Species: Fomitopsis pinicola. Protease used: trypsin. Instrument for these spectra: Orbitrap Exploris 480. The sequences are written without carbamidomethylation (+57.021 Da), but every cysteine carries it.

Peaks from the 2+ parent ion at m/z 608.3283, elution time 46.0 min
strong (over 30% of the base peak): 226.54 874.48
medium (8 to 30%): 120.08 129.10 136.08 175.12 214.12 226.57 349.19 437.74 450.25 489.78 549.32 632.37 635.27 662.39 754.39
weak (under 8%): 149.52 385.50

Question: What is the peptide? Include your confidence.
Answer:
#1 VNQPDIVFQR (prob. 99%)

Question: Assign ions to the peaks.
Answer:
- 874.48: y7
- 214.12: b2
- 662.39: y5
- 120.08: imm(F)
- 175.12: y1
- 437.74: y7++
- 549.32: y4
- 450.25: y3

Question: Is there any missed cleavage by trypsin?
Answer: No, none.

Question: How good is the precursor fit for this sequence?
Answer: The m/z calculates to 608.3277, so the error is +1.0 ppm.

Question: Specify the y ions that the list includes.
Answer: y1, y3, y4, y5 and y7.